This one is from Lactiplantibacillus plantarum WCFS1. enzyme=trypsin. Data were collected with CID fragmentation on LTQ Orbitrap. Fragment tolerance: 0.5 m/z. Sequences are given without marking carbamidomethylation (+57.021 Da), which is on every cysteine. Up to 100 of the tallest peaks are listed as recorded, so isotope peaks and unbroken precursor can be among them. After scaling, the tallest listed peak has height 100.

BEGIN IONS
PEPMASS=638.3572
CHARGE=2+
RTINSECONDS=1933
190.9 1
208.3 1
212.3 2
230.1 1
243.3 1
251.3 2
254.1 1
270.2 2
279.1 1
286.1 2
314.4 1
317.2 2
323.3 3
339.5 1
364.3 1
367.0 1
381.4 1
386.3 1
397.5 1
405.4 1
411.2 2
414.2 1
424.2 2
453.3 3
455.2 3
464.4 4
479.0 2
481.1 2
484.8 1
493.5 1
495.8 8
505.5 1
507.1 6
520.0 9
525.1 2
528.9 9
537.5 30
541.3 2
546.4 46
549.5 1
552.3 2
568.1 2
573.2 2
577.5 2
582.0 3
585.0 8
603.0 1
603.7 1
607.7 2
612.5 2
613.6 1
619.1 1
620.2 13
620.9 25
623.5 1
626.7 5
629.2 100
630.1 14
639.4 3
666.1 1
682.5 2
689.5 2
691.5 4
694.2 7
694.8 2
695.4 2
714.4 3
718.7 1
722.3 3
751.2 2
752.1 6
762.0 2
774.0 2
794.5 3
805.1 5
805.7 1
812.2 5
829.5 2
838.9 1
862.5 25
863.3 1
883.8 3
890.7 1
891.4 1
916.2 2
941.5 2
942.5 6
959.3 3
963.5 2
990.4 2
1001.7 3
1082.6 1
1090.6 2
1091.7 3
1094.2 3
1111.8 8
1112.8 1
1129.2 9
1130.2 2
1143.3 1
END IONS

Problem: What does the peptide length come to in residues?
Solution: Length: 12 residues.

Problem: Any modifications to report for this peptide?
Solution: No modifications to list.

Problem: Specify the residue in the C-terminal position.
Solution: Lysine (K).

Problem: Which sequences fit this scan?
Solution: {"LATQGNNLFGIK": "99%"}

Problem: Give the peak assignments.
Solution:
| m/z | ion |
|---|---|
| 862.5 | y8 |
| 495.8 | y9++ |
| 546.4 | y10++ |
| 585.0 | b6 |
| 812.2 | b8 |
| 959.3 | b9 |
| 1129.2 | b11 |
| 453.3 | b5-H2O |
| 568.1 | b6-NH3 |
| 629.2 | p-H2O++ |
| 863.3 | y8 iso1 |
| 1130.2 | b11 iso1 |